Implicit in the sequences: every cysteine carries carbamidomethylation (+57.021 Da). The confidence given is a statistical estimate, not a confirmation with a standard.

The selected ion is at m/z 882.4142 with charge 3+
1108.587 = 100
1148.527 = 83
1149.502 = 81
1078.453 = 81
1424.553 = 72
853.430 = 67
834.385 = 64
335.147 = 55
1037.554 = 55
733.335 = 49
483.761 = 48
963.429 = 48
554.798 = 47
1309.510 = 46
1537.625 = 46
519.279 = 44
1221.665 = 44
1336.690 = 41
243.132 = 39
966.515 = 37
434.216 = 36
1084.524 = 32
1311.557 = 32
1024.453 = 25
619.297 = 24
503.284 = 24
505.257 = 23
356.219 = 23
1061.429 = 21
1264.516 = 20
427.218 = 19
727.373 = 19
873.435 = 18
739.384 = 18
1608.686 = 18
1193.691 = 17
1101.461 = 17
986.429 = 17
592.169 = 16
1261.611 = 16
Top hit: DWRPALNLAALDCADETNNAVCR
Confidence: secure, 99%
Runners-up: none
PTMs: only the fixed ones
Chemical formula: C109H173N35O38S2
Error: +3.2 ppm
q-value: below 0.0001
Species: Canis lupus
Precursor neutral mass: 2644.221 Da
Residues the ladder does not order: D1-L6, C22-R23
Annotated peaks: b10 at 1108.587 | y10 at 1149.502 | y9 at 1078.453 | y12 at 1424.553 | b7 at 853.430 | y7 at 834.385 | y2 at 335.147 | b9 at 1037.554 | y6 at 733.335 | b8^2 at 483.761 | y8 at 963.429 | b10^2 at 554.798 | y11 at 1309.510 | y13 at 1537.625 | b9^2 at 519.279 | b11 at 1221.665 | b12 at 1336.690 | b8 at 966.515 | y3 at 434.216 | y5 at 619.297 | y4 at 505.257 | y9-NH3 at 1061.429 | b7^2 at 427.218 | b6 at 739.384 | y14 at 1608.686

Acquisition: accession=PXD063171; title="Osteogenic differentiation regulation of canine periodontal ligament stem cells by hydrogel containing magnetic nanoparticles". The origin of the sample is Canis lupus lupus. The sample: material: periodontal ligament stem cells. Digestion enzyme: trypsin. The mass spectrometer was Q Exactive.